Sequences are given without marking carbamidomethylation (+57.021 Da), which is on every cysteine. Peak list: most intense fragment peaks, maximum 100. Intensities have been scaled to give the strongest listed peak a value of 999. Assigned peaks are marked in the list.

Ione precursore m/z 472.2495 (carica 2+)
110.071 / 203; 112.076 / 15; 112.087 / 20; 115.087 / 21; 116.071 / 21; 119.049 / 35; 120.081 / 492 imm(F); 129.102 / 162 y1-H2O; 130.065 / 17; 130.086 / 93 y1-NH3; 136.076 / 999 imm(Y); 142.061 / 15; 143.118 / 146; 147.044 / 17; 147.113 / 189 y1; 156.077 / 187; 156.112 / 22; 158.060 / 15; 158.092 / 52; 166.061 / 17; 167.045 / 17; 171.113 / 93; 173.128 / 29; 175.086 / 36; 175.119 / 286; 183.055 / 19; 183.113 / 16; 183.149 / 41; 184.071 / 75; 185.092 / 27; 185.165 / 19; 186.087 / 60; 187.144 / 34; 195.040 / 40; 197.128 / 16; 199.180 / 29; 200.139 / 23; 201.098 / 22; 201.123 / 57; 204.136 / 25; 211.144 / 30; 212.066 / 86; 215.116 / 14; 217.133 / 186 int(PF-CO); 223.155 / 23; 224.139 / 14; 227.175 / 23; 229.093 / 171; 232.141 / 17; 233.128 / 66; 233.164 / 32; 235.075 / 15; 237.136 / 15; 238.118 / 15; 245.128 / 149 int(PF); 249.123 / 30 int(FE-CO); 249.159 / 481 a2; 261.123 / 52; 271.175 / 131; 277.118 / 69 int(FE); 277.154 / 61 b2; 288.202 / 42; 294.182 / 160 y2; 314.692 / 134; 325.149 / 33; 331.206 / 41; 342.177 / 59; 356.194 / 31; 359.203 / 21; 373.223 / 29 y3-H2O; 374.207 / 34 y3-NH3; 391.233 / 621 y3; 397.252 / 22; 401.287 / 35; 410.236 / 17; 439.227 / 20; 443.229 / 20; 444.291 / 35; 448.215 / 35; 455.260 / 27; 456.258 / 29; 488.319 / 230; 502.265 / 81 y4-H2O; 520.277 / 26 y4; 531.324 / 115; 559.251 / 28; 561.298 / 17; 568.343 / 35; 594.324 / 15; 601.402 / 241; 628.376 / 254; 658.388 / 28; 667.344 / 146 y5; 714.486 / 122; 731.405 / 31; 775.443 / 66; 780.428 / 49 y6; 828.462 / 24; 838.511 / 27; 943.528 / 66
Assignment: YIFEPFK, probability 0.99
PTMs: none
Error: -0.7 ppm
Cleavages seen: 6 of 6
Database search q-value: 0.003
Observed mass: 942.484 Da
Cleavage: one end was not made by the enzyme

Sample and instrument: The study's record names Spodoptera frugiperda and Trichoplusia ni. Sample details: strain: Sf21; material: cells; extract: tryptic peptides, high pH reversed-phase prefractionated; method: MaxQuant Andromeda peak list, HCD FTMS. The digestion used trypsin. Fragments with a clear isotope pattern were recalculated as singly charged ions.